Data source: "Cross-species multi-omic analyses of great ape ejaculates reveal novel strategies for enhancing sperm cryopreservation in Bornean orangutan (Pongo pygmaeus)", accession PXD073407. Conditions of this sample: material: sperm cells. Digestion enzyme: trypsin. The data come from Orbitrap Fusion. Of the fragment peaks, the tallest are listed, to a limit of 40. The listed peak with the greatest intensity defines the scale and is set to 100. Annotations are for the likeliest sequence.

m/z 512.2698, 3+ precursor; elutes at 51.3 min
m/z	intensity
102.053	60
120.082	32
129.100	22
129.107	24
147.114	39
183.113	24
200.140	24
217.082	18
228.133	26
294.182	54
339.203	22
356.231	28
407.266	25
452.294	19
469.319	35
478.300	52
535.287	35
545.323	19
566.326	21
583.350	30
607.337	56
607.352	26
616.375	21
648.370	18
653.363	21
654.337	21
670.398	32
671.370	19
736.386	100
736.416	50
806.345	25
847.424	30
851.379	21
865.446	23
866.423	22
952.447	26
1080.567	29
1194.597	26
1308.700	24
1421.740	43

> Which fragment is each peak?
120.08 -> imm F, 147.11 -> y1, 200.14 -> internal IN-CO, 217.08 -> internal SE, 228.13 -> internal IN, 294.18 -> y2, 339.20 -> b3-NH3, 356.23 -> b3, 407.27 -> y3, 452.29 -> b4-NH3, 469.32 -> b4, 478.30 -> y4, 566.33 -> b5-NH3, 583.35 -> b5, 607.35 -> y5, 653.36 -> b6-NH3, 670.40 -> b6, 736.39 -> y6, 847.42 -> y7-H2O, 865.45 -> y7, 952.45 -> y8

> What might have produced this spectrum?
1. KINLNSEEEALFK, probability 0.99

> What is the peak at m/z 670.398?
The peak at m/z 670.398 belongs to b6, i.e. the first 6 residues (KINLNS), charge 1+.

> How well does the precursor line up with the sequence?
Calc. m/z 512.2752, error -10.6 ppm.